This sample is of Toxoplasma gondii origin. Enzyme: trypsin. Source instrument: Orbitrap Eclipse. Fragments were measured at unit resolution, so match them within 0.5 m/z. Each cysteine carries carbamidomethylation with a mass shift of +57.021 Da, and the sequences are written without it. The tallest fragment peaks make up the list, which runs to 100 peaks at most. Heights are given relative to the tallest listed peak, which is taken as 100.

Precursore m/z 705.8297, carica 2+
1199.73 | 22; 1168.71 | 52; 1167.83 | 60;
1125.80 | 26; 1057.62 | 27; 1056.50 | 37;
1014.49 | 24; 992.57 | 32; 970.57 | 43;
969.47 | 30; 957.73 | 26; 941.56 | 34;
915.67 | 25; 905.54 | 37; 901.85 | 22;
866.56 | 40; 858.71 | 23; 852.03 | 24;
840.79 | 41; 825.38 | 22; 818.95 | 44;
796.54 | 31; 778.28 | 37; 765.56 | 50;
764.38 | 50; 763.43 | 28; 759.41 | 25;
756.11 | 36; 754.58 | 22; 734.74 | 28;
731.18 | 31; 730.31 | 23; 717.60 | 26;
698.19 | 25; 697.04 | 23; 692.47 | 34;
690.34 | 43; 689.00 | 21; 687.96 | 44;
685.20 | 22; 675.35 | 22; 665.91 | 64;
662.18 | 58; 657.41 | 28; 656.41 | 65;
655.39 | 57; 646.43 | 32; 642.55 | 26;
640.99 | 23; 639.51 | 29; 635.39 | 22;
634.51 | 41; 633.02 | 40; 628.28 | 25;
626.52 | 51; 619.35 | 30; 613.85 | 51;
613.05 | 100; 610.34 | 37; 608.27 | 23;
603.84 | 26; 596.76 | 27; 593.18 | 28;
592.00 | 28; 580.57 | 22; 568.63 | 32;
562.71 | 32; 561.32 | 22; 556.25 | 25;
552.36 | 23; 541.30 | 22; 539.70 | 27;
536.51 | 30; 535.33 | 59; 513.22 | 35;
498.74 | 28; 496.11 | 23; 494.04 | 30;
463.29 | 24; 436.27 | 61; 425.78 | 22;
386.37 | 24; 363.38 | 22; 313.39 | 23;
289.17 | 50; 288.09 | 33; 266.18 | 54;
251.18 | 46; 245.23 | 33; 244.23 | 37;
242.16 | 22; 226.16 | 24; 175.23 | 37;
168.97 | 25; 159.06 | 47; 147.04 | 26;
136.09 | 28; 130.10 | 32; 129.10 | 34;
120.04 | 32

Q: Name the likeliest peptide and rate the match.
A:
#1 EGPASGM(ox)MVVFGGR - 0.95
#2 EGPASGMM(ox)VVFGGR - 0.05
Positional isomers that this scan does not fully resolve.

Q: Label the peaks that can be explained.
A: immonium F 120.04 | a2 159.06 | y1 175.23 | b3-H2O 266.18 | y3 289.17 | y4 436.27 | y5 535.33 | y12 2+ 613.05 | b7-H2O 628.28 | y6 634.51 | y6 M+1 635.39 | b7 646.43 | parent-H2O 2+ 697.04 | y9 969.47 | y10 1056.50 | y10 M+1 1057.62

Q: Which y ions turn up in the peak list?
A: y1, y3, y4, y5, y6, y9, y10 and y12.

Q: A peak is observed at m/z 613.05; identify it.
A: m/z 613.05 represents y12 2+, namely the last 12 residues (PASGMMVVFGGR), charge 2+.

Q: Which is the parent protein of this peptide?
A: Serine/threonine-protein phosphatase (TGME49_290170, S8GHS2), residues 225 to 238.

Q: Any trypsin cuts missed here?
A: No, none.